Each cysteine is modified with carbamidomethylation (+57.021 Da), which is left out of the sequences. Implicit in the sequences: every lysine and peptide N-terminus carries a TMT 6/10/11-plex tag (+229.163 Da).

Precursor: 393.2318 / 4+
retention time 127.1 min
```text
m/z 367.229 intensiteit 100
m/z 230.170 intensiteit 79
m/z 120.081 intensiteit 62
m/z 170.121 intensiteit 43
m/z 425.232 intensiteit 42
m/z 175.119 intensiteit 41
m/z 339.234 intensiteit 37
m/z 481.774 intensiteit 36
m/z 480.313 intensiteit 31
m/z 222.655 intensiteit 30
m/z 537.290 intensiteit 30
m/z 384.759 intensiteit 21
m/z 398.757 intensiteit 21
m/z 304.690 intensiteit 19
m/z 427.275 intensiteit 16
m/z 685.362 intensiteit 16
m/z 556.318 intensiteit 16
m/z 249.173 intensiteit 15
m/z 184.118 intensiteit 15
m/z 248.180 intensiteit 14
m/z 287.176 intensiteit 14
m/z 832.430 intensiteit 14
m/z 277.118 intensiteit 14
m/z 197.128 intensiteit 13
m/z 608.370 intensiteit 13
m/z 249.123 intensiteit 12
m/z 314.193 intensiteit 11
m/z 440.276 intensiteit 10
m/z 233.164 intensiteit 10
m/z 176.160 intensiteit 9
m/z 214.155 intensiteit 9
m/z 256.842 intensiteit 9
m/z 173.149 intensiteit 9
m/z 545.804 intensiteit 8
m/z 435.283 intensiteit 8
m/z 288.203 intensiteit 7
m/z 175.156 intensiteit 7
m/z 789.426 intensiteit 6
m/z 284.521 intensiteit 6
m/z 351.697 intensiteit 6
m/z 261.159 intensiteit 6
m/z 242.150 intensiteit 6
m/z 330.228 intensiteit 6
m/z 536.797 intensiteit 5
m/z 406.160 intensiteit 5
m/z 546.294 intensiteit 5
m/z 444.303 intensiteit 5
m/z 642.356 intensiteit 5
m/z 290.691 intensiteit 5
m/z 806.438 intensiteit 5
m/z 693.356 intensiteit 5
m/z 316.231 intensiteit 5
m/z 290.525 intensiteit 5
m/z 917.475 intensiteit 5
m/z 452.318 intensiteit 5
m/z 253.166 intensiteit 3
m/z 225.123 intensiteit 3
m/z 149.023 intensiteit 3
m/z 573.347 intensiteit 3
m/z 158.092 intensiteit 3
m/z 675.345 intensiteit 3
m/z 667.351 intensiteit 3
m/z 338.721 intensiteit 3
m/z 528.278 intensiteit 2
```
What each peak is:
y1 +R: 175.119
y3 +LR: 444.303
y3^2: 222.655
y4 +E: 573.347
y4^2: 287.176
y5^2 +E: 351.697
y6^2 +F: 425.232
y7^2 +L: 481.774
y8^2 +Q: 545.804
b1 +H: 367.229
b1^2: 184.118
b2 +L: 480.313
b3 +Q: 608.370
b3^2: 304.690
y1-17: 158.092
y2-17: 314.193
y3-17: 427.275
y4-17: 556.318
y5-17: 685.362
y6-17: 832.430
y8-18^2: 536.797
y8-17^2: 537.290
a1: 339.234
a2: 452.318
int LQ-28: 214.155
int LF-28: 233.164
int LQ: 242.150
int FE-28: 249.123
int LF: 261.159
int FE: 277.118
int FEE: 406.160
int EELR: 528.278
immonium F: 120.081
cleaved tag: 230.170
Best hit: HLQLFEELRR [0.99]
Modifications: only the fixed ones
Molecular formula: C68[13C]4H117N20[15N]O18
Precursor error: -0.6 ppm
Explained intensity: 74%
Backbone bonds with an ion: 8 of 9
Protein: Pyruvate kinase PKM (PKM, P14618)
Protein positions: 391-400

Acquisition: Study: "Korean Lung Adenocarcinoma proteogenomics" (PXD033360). The sample was obtained from Homo sapiens. Conditions of this sample: material: lung tissue; clinical group: never-smoker lung adenocarcinoma without EGFR or ALK alteration; extract: tryptic peptides, high-pH reversed-phase fraction, global proteome; fraction: 11. Proteins were digested with trypsin. The instrument was Q Exactive, and the fragmentation method was HCD.